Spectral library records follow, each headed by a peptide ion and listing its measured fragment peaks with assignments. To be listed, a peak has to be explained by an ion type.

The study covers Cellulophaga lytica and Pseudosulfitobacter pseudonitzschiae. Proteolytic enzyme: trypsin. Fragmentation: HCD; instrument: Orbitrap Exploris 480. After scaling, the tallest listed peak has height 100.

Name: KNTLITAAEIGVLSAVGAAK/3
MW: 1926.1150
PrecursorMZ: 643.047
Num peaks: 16
102.055 19 imm E
129.102 36 y1-H2O
130.086 18 y1-NH3
147.113 32 y1
346.210 25 y4
471.767 20 b9++
516.313 33 y6
528.311 20 b10++
603.349 93 y7
716.431 85 y8
742.443 22 b7
813.482 30 b8
815.504 18 y9
872.523 100 y10
942.523 93 b9
1112.628 34 b11
Certainty: 99%

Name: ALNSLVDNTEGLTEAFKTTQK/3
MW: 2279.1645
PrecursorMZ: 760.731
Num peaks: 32
120.081 88 imm F
129.102 19 y1-H2O
147.113 26 y1
157.134 87 a2
185.129 57 b2
258.143 15 y2-NH3
275.172 25 y2
297.156 14 internal LNS-H2O
299.171 21 b3
300.154 42 internal EGL
315.167 28 internal LNS
368.191 27 b4-H2O
386.202 31 b4
477.268 23 y4
605.366 14 y5
727.384 14 y13++
752.425 19 y6
784.404 27 y14++
823.469 26 y7
833.405 16 y15-NH3++
841.916 77 y15++
882.939 18 y16-NH3++
891.452 100 y16++
947.994 28 y17++
948.493 37 y17++ isotope
952.509 17 y8
991.506 31 y18++
1040.022 17 y19-NH3++
1048.532 33 y19++
1053.559 48 y9
1223.666 41 y11
1352.711 18 y12
Certainty: 99%